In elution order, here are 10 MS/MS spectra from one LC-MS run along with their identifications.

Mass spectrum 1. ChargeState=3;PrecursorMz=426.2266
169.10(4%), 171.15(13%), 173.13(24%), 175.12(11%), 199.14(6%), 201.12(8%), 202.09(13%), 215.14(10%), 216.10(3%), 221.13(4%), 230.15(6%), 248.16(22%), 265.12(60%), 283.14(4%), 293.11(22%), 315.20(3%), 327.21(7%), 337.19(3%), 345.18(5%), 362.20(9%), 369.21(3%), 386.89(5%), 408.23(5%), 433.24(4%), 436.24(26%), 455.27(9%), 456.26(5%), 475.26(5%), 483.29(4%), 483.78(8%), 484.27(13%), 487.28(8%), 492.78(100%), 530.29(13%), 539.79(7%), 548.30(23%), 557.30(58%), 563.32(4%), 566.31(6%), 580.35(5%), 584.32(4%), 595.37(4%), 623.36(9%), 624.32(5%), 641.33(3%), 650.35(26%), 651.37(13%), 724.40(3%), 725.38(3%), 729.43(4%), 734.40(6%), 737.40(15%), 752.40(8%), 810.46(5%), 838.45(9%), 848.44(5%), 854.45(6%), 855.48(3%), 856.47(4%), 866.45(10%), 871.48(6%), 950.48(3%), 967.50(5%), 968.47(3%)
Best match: YELGRQPANTK, 0.99
Formula: C55H89N17O18; Matched intensity: 57%; Neutral mass: 1275.658 Da
Peak annotations:
ion	m/z
y9++	492.78
a2	265.12
y10++	557.30
y8++	436.24
y10-H2O++	548.30
b2	293.11
y2	248.16
y5	530.29
y9-NH3++	484.27
y3	362.20
internal LGRQ	455.27
y9-H2O++	483.78
internal LGR	327.21
y2-H2O	230.15
y8	871.48
y8-NH3	854.45
y3-NH3	345.18
internal PA	169.10
internal PAN	283.14
y4	433.24
internal NT	216.10

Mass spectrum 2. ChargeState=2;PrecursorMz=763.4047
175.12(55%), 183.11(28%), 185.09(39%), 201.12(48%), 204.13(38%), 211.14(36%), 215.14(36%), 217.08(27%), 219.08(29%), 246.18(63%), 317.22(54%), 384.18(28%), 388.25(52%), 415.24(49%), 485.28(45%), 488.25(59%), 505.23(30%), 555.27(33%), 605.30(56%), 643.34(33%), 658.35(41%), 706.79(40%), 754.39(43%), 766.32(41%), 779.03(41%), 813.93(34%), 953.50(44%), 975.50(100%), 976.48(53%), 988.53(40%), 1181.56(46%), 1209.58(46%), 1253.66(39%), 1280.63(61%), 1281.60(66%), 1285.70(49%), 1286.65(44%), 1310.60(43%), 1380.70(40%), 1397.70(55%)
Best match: KGAGSATLSMAYAAVK, 0.90
Formula: C66H112N18O21S; Matched intensity: 37%; Neutral mass: 1524.795 Da
Peak annotations:
ion	m/z
b11	975.50
y2	246.18
b14	1280.63
b11++	488.25
b13++	605.30
y15	1397.70
y3	317.22
y4	388.25
b13	1209.58
y9	953.50
prec-H2O++	754.39
y15-NH3	1380.70

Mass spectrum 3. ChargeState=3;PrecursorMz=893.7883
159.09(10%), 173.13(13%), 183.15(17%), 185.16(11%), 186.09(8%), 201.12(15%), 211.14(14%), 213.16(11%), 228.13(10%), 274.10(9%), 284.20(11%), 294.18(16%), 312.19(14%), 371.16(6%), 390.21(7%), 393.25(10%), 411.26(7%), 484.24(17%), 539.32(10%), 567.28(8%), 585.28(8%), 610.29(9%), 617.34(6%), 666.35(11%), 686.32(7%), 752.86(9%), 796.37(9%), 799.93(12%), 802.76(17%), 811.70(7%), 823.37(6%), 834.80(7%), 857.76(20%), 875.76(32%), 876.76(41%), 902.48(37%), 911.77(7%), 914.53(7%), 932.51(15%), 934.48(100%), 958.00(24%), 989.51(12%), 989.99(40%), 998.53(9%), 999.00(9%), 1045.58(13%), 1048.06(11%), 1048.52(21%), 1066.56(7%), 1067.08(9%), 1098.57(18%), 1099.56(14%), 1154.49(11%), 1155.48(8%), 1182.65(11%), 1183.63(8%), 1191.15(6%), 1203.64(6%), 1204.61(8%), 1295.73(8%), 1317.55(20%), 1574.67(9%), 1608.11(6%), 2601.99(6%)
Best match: SGEPLTVQPGDGM(+15.99)VLHLSQASLGELK, 0.90
Formula: C115H191N31O40S; Matched intensity: 45%; Neutral mass: 2678.343 Da
Peak annotations:
ion	m/z
y18++	934.48
y19-NH3++	989.99
y18-CH4SO++	902.48
y21++	1098.57
y23+++	802.76
b5	484.24
internal PLT-H2O	294.18
y9	932.51
internal PLT	312.19
y10	1045.58
y15++	799.93
y19-H2O++	989.51
y20++	1048.06
b7-H2O	666.35
y11	1182.65
b3	274.10
y19++	998.53
y12	1295.73
b6	585.28
b6-H2O	567.28
y23++	1203.64
b4	371.16

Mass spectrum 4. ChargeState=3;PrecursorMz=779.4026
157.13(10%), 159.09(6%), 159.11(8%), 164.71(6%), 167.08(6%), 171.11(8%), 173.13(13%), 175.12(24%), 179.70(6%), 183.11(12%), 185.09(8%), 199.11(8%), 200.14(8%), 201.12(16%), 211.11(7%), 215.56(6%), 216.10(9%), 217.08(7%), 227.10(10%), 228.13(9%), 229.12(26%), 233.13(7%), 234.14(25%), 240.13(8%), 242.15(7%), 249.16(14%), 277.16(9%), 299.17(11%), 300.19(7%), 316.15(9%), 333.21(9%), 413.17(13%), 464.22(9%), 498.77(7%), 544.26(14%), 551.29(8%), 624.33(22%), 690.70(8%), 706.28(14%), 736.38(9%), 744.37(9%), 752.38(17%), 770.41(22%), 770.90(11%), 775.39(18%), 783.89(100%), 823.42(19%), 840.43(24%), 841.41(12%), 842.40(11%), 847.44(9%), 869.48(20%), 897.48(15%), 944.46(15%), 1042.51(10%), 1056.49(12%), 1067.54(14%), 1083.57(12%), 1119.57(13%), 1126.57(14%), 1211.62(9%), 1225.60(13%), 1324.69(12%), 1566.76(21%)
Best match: LDESVLIPEEQFLAQHSGPAR, 0.99
Formula: C103H162N28O34; Matched intensity: 38%; Neutral mass: 2335.186 Da
Peak annotations:
ion	m/z
y14++	783.89
b2	229.12
y15++	840.43
y1	175.12
y6	624.33
y14	1566.76
y8	823.42
y7	752.38
a2	201.12
b5	544.26
y10	1083.57
y11	1211.62
internal ESV	316.15
internal SVL	300.19
b2-H2O	211.11

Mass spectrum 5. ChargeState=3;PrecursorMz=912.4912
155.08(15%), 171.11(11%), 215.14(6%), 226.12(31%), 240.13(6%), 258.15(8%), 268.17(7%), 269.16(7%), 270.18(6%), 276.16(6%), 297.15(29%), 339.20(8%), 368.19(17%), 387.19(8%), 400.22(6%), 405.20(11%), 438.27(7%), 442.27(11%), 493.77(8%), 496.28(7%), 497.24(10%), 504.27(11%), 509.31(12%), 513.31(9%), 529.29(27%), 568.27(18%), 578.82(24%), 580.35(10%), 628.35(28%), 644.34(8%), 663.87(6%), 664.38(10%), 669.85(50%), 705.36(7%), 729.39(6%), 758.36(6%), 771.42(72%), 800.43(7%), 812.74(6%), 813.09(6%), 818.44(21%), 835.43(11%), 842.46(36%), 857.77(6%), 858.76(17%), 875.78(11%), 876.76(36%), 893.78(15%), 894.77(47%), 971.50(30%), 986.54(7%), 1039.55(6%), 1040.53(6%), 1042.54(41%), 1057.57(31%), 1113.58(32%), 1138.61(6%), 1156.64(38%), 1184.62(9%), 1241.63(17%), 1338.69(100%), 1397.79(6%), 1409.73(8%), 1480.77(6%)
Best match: LGVTAASFAPAAVVAAPGAAAEAPAVVEEK, 0.99
Formula: C123H199N31O39; Matched intensity: 70%; Neutral mass: 2734.452 Da
Peak annotations:
ion	m/z
y14	1338.69
y7	771.42
y14++	669.85
y10	1042.54
b13	1156.64
y8	842.46
y11	1113.58
b12	1057.57
internal APG	226.12
y9	971.50
internal AAPG	297.15
b9	818.44
y13	1241.63
internal PGAAA	368.19
internal PG	155.08
internal PAAVVA	509.31
y3	405.20
y4	504.27
b2	171.11
b5	442.27
internal PGAAAE	497.24
b6	513.31
y12	1184.62
internal PAAV	339.20
y2-H2O	258.15
y15	1409.73
y3-H2O	387.19
internal PAAVV	438.27
internal PAVVE	496.28
y15++	705.36
b11	986.54
b9-H2O	800.43
internal PAV	268.17
b8-H2O	729.39
b13-H2O	1138.61
y16	1480.77
b3	270.18
b16	1397.79
b12-H2O	1039.55
internal APA	240.13
y2	276.16

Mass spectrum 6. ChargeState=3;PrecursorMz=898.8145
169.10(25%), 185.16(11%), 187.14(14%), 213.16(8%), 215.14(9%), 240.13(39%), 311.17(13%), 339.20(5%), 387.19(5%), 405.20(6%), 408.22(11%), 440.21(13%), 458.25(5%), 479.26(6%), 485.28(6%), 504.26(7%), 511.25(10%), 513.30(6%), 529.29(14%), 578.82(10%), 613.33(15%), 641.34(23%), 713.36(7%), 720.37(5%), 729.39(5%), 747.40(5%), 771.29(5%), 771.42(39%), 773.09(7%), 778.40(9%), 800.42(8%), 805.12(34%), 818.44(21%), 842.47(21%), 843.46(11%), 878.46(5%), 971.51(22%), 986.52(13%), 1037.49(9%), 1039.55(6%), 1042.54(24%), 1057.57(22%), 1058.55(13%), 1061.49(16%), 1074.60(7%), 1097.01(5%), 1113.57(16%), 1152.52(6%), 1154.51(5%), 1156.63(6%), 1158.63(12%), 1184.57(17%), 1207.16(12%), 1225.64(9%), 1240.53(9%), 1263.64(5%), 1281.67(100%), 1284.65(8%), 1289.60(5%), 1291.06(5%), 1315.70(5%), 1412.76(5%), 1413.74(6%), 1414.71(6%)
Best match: LGVTAASFAPAAVSAAPAAAEAPVVVEEK, 0.90
Formula: C121H196N30O39; Matched intensity: 14%; Protein match: Large ribosomal subunit protein bL12c (LOC107782092, A0A1S3Z1T5); Neutral mass: 2693.422 Da
Peak annotations:
ion	m/z
b12	1057.57
b9	818.44
b11	986.52
b14-H2O	1225.64
b9-H2O	800.42
y4	504.26
y3	405.20
b6	513.30
b13	1156.63
b12-H2O	1039.55
y3-H2O	387.19
b8-H2O	729.39
b8	747.40

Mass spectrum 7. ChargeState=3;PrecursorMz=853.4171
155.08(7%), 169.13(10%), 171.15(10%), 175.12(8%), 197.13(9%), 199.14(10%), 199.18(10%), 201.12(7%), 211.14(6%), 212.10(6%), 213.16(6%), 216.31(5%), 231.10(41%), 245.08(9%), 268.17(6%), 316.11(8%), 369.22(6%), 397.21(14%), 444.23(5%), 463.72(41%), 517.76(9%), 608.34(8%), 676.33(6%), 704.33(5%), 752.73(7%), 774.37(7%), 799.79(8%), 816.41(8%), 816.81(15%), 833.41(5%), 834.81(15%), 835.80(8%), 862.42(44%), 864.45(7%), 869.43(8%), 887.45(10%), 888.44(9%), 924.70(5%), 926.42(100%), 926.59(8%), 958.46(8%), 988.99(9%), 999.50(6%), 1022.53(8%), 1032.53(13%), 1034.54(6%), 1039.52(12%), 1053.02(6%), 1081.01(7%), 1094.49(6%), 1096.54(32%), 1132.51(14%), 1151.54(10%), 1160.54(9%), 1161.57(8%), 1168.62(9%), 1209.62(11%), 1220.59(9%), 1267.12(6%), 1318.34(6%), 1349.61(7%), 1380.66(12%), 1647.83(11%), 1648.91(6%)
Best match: VVSTETAQAFADEIGIPFM(+15.99)ETSAK, 0.90
Formula: C112H176N26O40S; Matched intensity: 40%; Protein match: GTP-binding protein YPTM2 (LOC107801023, A0A1S4ASQ4); Neutral mass: 2557.229 Da
Peak annotations:
ion	m/z
y8	926.42
y8++	463.72
y10	1096.54
y10-CH4SO	1032.53
y9	1039.52
y11	1209.62
a2	171.15
b2	199.14
b9	887.45
b12	1220.59
b8	816.41
internal ADE	316.11
b9-H2O	869.43
b13	1349.61
y2-NH3	201.12
b3-H2O	268.17
b4-H2O	369.22

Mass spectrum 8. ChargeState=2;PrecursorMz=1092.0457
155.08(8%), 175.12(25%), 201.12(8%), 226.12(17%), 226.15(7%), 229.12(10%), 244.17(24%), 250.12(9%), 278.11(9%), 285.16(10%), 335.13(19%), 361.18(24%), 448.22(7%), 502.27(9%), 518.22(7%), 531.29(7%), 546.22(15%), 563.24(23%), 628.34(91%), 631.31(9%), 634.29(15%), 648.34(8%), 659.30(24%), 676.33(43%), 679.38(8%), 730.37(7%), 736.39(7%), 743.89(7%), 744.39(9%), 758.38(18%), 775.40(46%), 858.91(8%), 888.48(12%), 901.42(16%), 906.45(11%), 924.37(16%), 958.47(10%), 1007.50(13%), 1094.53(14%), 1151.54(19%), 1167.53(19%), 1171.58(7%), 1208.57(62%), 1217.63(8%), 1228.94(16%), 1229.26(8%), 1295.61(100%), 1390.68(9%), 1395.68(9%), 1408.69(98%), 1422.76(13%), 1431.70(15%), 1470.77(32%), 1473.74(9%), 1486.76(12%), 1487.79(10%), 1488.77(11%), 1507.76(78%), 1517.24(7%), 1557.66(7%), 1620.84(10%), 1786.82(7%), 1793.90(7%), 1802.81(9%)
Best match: DLYGNIVLSGGSTMFPGIADR, 0.99
Formula: C96H151N25O31S; Matched intensity: 67%; Neutral mass: 2182.077 Da
Peak annotations:
ion	m/z
y13	1295.61
b14	1408.69
y6	628.34
y15	1507.76
y12	1208.57
b7	775.40
b6	676.33
y1	175.12
y3	361.18
b6-NH3	659.30
b5	563.24
y11	1151.54
internal YGN	335.13
b7-NH3	758.38
b5-NH3	546.22
y10	1094.53
y9	1007.50
b8	888.48
y8	906.45
y16	1620.84
b2	229.12
internal GNI	285.16
b14-H2O	1390.68
internal PG	155.08
a6	648.34
a2	201.12
y5	531.29
internal LYGN	448.22

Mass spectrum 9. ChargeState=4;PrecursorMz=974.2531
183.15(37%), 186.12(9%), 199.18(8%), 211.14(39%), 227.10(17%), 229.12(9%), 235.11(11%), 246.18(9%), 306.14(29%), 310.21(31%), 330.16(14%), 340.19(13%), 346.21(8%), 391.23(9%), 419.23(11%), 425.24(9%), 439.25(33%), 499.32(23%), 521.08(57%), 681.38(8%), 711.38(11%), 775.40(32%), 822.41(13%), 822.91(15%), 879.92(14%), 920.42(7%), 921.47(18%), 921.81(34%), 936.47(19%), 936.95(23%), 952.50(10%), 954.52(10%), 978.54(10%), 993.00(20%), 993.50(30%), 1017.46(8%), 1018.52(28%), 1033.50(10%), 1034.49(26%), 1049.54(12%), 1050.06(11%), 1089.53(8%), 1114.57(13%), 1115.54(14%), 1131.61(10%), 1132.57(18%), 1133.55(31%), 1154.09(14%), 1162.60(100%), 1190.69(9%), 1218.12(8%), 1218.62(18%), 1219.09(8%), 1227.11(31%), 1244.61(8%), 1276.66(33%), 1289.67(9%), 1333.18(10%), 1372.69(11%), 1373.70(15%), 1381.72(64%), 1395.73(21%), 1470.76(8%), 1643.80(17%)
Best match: YAAISQDNGLVPIVEPEILLDGEHNIDRTFEVAQK, 0.99
Formula: C173H273N45O57; Matched intensity: 70%; Neutral mass: 3892.983 Da
Peak annotations:
ion	m/z
y20++	1162.60
y24++	1381.72
internal PI	211.14
internal PI-CO	183.15
y24+++ isotope	921.81
y22++	1276.66
internal PIVE	439.25
y20+++	775.40
internal LVP	310.21
y21++	1227.11
y17++ isotope	993.50
b3	306.14
y17++	993.00
y16++	936.47
y24+++	921.47
y21-NH3++	1218.62
b11	1132.57
y14	1643.80
internal EP	227.10
y14++ isotope	822.91
y20-NH3++	1154.09
b11-NH3	1115.54
y15++	879.92
b11-H2O	1114.57
y14++	822.41
internal PEI	340.19
y18++	1049.54
y24-H2O++	1372.69
b4	419.23
b2	235.11
b10	1033.50
y8	978.54
y23++	1333.18
y25+++	954.52
internal VE	229.12
a4	391.23
y21-H2O++	1218.12
y3	346.21
internal PEILLD	681.38
b9	920.42

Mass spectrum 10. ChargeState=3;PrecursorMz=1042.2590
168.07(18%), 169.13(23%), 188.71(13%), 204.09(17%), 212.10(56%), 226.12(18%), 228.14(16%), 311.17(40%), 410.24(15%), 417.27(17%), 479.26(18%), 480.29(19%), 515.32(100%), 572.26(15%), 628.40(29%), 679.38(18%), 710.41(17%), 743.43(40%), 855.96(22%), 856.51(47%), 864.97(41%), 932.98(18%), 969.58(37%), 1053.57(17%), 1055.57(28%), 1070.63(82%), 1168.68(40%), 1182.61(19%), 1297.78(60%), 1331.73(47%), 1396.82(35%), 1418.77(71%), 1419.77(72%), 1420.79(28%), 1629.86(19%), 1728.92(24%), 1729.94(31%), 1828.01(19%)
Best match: (-17.03)-QISPVPIHLSIYSPNVVNLTLIDLPGLTK, 0.90
Formula: C146H238N34O41; Matched intensity: 73%; Neutral mass: 3123.755 Da
Peak annotations:
ion	m/z
y5	515.32
y10	1070.63
b13 isotope	1419.77
b13	1418.77
y12	1297.78
internal PN	212.10
y8	856.51
b12	1331.73
b16++	864.97
y7	743.43
b11	1168.68
internal PNV	311.17
y9	969.58
y13	1396.82
y6	628.40
b16	1728.92
b16-H2O++	855.96
b15	1629.86
b17	1828.01
internal NL	228.14
internal PNVV	410.24

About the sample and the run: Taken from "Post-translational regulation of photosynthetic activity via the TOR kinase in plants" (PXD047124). The sample was sourced from Nicotiana benthamiana. Sample conditions: material: leaf. The enzyme used for digestion was trypsin. For these measurements the instrument was Q Exactive and fragmentation was done by HCD.